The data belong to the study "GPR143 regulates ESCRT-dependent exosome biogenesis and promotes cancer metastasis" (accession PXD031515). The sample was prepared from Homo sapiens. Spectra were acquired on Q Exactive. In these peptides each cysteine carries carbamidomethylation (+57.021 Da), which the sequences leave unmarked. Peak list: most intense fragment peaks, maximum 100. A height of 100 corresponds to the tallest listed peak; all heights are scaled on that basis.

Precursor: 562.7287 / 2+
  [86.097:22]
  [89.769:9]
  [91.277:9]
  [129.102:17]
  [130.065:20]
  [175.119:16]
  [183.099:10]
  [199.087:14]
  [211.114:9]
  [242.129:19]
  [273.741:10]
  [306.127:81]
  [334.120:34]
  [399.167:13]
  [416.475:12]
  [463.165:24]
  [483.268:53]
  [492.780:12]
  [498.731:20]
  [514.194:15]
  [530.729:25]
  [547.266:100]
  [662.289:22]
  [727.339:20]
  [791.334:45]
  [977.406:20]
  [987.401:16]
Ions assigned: 175.119: y1+ +R | 547.266: y5+ | 662.289: y6+ +D | 791.334: y7+ +E | 977.406: y8+ +W | 334.120: b2+ +M[+15.9949]W | 463.165: b3+ +E | 483.268: y5-CH4SO+ | 727.339: y7-CH4SO+ | 399.167: b3-CH4SO+ | 514.194: b4-CH4SO+ | 306.127: a2+ | 530.729: prec-CH4SO++
Interpretation: M[+15.9949]WEDPM[+15.9949]GAR
Reliability: near certain
Modifications: oxidation on M1 and oxidation on M6
Monoisotopic mass: 1123.4427 Da
Error: +0.2 ppm
Explained intensity: 70%
Source protein: A-kinase anchor protein 8-like (AKAP8L, Q9ULX6)
Order not fixed by the main ion series: P5-A8